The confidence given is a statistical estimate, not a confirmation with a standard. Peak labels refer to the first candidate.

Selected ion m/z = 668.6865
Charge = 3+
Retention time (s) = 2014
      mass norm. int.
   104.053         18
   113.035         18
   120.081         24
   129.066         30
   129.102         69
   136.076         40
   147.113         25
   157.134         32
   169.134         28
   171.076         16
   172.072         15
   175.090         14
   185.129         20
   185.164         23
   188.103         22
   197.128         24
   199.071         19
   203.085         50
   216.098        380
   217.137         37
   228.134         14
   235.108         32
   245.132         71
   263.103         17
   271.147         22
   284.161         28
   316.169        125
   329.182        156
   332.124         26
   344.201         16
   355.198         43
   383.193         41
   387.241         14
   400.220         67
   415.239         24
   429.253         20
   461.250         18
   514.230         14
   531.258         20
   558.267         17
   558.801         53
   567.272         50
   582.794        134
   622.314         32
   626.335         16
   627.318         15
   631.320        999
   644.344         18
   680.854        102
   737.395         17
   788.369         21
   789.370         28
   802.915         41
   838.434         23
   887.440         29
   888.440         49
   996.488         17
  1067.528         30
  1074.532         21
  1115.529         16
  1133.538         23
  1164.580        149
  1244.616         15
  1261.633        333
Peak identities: y1 +K (147.113), y4 +AGW (461.250), y8 (996.488), y9 +A (1067.528), y10 +P (1164.580), y10^2 (582.794), y11 +P (1261.633), y11^2 (631.320), y12^2 +V (680.854), y13^2 +L (737.395), y14^2 +M (802.915), y15^2 +A (838.434), b2 +TN (216.098), b3 +L (329.182), b4 +A (400.220), b5 +M (531.258), b6 +L (644.344), y1-H2O (129.102), y2-NH3 (316.169), y11-NH3 (1244.616), y11-H2O^2 (622.314), b2-NH3 (199.071), b4-NH3 (383.193), b5-NH3 (514.230), b6-H2O (626.335), b6-NH3 (627.318), a2 (188.103), int. AG (129.066), int. LA-CO (157.134), int. VP-CO (169.134), int. AM-CO (175.090), int. LA (185.129), int. VP (197.128), int. AM (203.085), int. ML-CO (217.137), int. NL (228.134), int. ML (245.132), int. MLV (344.201), int. AMLV (415.239), int. LAML (429.253), Imm-M (104.053), Imm-Y (136.076)
Match: TNLAMLVPPASYREAGWK - 99%
Elemental formula: C91H142N24O25S | Error: +3.9 ppm | Share of listed intensity explained: 85% | Cleavages seen: 11 of 17 | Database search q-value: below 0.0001 | Protein match: Phosphoenolpyruvate carboxykinase [GTP] (pckG, B2URF0) | Taxon: Akkermansia muciniphila | Residues whose order the peaks leave open: T1-N2, S11-E14, A15-W17

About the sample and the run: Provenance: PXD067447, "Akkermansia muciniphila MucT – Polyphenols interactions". The sample was sourced from Akkermansia muciniphila ATCC BAA-835. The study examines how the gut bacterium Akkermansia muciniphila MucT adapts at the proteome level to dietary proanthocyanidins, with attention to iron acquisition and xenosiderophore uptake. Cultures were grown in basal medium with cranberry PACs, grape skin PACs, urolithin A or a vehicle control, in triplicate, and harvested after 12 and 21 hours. Sample conditions: strain: MucT (ATCC BAA-835); material: cells; medium: basal medium; treatment: vehicle control; time: 12 h. Protein digestion was performed with trypsin. Measured on Orbitrap Exploris 480 (HCD).